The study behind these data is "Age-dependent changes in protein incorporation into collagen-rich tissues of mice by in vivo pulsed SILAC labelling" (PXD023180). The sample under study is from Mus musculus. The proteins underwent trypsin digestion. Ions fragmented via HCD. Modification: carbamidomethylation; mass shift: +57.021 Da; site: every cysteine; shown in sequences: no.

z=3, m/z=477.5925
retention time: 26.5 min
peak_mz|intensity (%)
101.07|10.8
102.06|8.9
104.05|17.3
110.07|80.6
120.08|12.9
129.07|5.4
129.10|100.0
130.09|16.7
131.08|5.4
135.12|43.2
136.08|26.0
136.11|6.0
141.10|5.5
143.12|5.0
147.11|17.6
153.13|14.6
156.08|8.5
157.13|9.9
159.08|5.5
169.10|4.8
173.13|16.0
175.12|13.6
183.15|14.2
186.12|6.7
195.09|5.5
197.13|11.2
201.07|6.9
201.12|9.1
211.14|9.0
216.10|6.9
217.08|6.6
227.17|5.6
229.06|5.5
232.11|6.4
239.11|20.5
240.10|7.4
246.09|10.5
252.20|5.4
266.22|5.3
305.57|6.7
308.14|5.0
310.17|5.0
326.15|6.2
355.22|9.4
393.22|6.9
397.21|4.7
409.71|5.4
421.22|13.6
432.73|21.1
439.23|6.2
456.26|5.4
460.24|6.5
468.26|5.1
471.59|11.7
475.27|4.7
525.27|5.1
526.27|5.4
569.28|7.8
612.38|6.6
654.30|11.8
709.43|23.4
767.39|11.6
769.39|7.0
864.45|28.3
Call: HTSIKPLEQSYK
Match probability: 0.99
Mods: none; Precursor mass error: -0.6 ppm; Intensity explained: 51%; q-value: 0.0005; Taxon: Mus musculus; Order taken from the database: H1-T2
Matched peaks: 101.07 imm(Q), 102.06 imm(E), 110.07 imm(H), 129.10 y1-18, 130.09 y1-17, 136.08 imm(Y), 147.11 y1, 239.11 b2, 308.14 b3-18, 310.17 y2, 326.15 b3, 397.21 y3, 421.22 b4-18, 432.73 y7(2+), 439.23 b4, 471.59 p-18(3+), 525.27 y4, 654.30 y5, 767.39 y6, 864.45 y7